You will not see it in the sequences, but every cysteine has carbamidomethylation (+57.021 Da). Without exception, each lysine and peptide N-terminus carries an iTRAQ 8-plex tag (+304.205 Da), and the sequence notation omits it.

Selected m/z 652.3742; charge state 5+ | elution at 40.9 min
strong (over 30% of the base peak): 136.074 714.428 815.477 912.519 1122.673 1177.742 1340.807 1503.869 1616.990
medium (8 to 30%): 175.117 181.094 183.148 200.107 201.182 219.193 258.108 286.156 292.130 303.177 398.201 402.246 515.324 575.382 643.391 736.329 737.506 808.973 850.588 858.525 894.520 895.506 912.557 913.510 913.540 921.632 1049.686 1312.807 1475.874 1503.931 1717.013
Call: KLAQQYYLVYQEPIPTAQLVQR
Probability: 0.99
Precursor error: -2.7 ppm; Share of listed intensity explained: 79%; Cleavages seen: 18 of 21; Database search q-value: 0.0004; Protein: Proteasome subunit alpha type-2 (Psma2, P49722); Residues the ladder does not order: Y10-E12, P13-I14
Peak assignments: 175.12: y(1)+, 303.18: y(2)+, 402.25: y(3)+, 515.32: y(4)+, 643.39: y(5)+, 714.43: y(6)+, 815.48: y(7)+, 912.52: y(8)+, 1122.67: y(10)+, 737.51: b(1)+, 850.59: b(2)+, 921.63: b(3)+, 1049.69: b(4)+, 1177.74: b(5)+, 1340.81: b(6)+, 1503.87: b(7)+, 1616.99: b(8)+, 808.97: b(8)++, 858.53: b(9)++, 286.16: y(2)-NH3+, 894.52: y(8)-H2O+, 895.51: y(8)-NH3+, 1312.81: a(6)+, 1475.87: a(7)+, 258.11: int. QE, 292.13: int. QY, 398.20: int. PTAQ, 136.07: immonium Y

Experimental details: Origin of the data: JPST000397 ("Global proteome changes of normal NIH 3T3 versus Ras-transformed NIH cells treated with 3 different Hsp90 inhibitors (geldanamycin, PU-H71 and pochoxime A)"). Source organism: Mus musculus. Sample conditions: material: cultured fibroblast cells; time: 24 h treatment; medium: DMEM with 10% fetal bovine serum; mixed in run: normal NIH-3T3 and Ras-transformed NIH-3T3 cells treated with vehicle (DMSO), geldanamycin, PU-H71 or pochoxime A. Enzymatic digestion was performed using trypsin. What were the spectra measured on? TripleTOF 5600.